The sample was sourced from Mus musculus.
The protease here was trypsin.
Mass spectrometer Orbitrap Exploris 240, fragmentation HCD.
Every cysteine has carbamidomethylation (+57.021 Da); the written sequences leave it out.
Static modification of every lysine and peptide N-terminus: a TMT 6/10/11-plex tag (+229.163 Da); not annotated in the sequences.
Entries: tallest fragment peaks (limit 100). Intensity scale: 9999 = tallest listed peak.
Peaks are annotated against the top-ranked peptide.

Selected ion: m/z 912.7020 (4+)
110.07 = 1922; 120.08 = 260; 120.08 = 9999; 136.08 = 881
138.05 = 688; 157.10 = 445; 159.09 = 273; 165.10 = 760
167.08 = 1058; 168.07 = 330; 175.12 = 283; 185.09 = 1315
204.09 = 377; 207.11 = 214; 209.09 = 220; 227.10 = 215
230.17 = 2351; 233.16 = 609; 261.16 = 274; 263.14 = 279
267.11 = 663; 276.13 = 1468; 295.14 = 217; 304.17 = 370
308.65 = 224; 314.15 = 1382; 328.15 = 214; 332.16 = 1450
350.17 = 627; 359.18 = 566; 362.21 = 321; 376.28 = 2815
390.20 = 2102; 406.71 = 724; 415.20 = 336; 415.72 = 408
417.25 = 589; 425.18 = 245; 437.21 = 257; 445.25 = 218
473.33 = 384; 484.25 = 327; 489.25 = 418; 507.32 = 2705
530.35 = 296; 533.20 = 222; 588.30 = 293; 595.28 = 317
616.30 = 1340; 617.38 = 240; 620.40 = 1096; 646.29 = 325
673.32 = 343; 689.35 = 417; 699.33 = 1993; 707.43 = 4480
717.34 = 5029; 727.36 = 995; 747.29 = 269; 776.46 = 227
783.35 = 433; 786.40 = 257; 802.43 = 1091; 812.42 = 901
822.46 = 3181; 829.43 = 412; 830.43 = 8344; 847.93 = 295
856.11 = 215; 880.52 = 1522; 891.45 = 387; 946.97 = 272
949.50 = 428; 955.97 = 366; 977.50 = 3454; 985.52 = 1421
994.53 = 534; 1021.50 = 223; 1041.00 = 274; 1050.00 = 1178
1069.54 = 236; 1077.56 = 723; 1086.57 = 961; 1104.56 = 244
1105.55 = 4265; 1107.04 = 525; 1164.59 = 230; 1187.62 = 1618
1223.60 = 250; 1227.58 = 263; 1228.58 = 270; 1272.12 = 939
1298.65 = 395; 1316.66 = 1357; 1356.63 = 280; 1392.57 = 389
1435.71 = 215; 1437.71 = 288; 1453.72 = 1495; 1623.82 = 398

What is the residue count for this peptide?
A total of 28 residues.

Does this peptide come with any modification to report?
Yes, deamidation on N24.

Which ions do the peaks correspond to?
376.28,y_1 +K
507.32,y_2 +M
620.40,y_3 +I
707.43,y_4 +S
822.46,y_5 +N(+0.98)
985.52,y_6 +Y
1086.57,y_7 +T
1187.62,y_8 +T
1316.66,y_9 +E
1453.72,y_10 +H
727.36,y_10(2+)
1623.82,y_12 +GI
812.42,y_12(2+)
847.93,y_13(2+) +A
891.45,y_14(2+) +S
955.97,y_15(2+) +E
1021.50,y_16(2+) +M
1050.00,y_17(2+) +G
1223.60,y_20(2+) +SFI
1272.12,y_21(2+) +P
390.20,b_1 +C
616.30,b_3 +PE
717.34,b_4 +T
830.43,b_5 +L
977.50,b_6 +F
1105.55,b_7 +Q
484.25,y_6-18(2+)
1069.54,y_7-17
1298.65,y_9-18
1435.71,y_10-18
946.97,y_15-18(2+)
1041.00,y_17-18(2+)
699.33,b_4-18
362.21,a_1
588.30,a_3
689.35,a_4
802.43,a_5
949.50,a_6
1077.56,a_7
157.10,int PS-28
167.08,int PS-18
185.09,int PS
209.09,int PE-18
227.10,int PE
233.16,int LF-28
261.16,int LF
267.11,int HE
276.13,int FQ
314.15,int PSF-18
328.15,int PET
332.16,int PSF
437.21,int GIHE
445.25,int PSFI
110.07,imm. H
120.08,imm. F
136.08,imm. Y
230.17,intact tag

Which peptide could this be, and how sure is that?
CPETLFQPSFIGMESAGIHETTYN(+0.98)SIMK (firm)

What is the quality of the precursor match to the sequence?
We calculate m/z 912.7014, so the error is +0.7 ppm.